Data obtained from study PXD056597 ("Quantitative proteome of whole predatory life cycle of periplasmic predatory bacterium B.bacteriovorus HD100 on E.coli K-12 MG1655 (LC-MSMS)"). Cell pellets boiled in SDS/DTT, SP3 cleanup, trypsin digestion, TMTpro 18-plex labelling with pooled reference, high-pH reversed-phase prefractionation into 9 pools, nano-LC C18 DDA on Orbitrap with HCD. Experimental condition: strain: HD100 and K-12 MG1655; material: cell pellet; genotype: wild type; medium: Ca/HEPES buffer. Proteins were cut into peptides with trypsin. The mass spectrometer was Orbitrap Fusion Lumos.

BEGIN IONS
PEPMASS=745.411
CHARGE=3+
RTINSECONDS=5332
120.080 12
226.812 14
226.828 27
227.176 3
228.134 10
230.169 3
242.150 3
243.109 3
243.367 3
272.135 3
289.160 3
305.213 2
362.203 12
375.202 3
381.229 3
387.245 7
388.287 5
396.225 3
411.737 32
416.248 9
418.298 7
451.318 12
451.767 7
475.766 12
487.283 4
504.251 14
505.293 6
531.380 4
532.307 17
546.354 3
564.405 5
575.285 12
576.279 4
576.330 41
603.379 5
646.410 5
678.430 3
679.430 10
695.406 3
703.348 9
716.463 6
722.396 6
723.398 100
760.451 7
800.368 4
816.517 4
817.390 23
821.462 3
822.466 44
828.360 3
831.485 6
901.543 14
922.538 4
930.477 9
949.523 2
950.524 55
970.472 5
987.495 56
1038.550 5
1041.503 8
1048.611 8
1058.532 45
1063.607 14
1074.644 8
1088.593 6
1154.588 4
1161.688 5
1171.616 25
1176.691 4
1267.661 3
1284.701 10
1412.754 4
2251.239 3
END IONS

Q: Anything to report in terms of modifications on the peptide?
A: Yes: a TMTpro tag on the N-terminus.

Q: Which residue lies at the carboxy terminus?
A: Arginine, i.e. R.

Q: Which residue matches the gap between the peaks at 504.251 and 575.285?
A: The residue matching the gap of 71.034 is alanine (A), residue mass 71.037.

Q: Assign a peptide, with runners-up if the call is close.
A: (tmtpro)-EAAFVQIIAGINQASQNR
Probability correct: 0.99
Other candidates: -

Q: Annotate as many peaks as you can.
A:
| m/z | ion |
|---|---|
| 120.080 | Imm-F |
| 227.176 | internal II |
| 228.134 | internal VQ |
| 242.150 | internal QI |
| 243.109 | internal NQ |
| 272.135 | y2-NH3 |
| 289.160 | y2 |
| 305.213 | tag ion |
| 375.202 | internal FVQ |
| 487.283 | b2-H2O |
| 504.251 | y4 |
| 505.293 | b2 |
| 575.285 | y5 |
| 576.330 | b3 |
| 695.406 | a4 |
| 703.348 | y6 |
| 723.398 | b4 |
| 800.368 | y7-NH3 |
| 817.390 | y7 |
| 822.466 | b5 |
| 930.477 | y8 |
| 950.524 | b6 |
| 970.472 | y9-NH3 |
| 987.495 | y9 |
| 1041.503 | y10-NH3 |
| 1058.532 | y10 |
| 1063.607 | b7 |
| 1154.588 | y11-NH3 |
| 1171.616 | y11 |
| 1176.691 | b8 |
| 1267.661 | y12-NH3 |
| 1284.701 | y12 |
| 1412.754 | y13 |
Probably mixed in: (tmtpro)-IQGIGAGFIPANLDLK(tmtpro) [z=3] - y1 451.318, b2 546.354, y2 564.405, b3 603.379, y3 679.430, b4 716.463, b7 901.543, b8 1048.611, y7 1074.644, b9 1161.688